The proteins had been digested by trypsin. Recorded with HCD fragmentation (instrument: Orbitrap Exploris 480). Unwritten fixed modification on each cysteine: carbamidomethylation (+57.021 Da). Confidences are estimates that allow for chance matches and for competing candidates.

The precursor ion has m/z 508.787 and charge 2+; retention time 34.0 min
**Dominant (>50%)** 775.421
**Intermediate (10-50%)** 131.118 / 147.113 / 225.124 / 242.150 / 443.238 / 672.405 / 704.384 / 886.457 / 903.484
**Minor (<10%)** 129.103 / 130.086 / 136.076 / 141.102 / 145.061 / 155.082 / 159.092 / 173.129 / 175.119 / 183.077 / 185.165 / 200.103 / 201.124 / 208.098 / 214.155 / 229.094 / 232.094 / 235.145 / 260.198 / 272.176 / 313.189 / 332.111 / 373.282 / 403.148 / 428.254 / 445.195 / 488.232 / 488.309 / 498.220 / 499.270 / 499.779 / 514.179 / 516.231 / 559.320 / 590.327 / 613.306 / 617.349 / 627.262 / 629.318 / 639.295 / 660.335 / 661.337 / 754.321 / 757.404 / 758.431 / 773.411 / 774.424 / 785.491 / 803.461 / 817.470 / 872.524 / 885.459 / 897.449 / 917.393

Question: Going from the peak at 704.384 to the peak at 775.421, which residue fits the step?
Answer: The interval measures 71.037 and matches alanine (A), residue mass 71.037.

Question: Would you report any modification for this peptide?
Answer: None.

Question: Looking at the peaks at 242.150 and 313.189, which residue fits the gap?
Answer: Gap of 71.039 observed, consistent with residue mass 71.037 for alanine (A).

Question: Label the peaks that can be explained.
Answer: y7 = 775.421, b2 = 242.150, y8-NH3 = 886.457, y6 = 704.384, y8-H2O^2 = 443.238, b2-NH3 = 225.124, y1 = 147.113, y8 = 903.484, y2 = 260.198, y1-H2O = 129.103, y4 = 488.309, y3 = 373.282, y1-NH3 = 130.086, a2 = 214.155, internal QA = 200.103, internal ASED = 403.148, b6-NH3 = 627.262, y5 = 617.349, b3 = 313.189, y7-H2O = 757.404, internal SED = 332.111, precursor-H2O^2 = 499.779, internal SEDL = 445.195

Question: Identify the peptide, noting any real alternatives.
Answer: LQASEDLLK
How sure: 99%

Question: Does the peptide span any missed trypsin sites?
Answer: Missed sites: 0.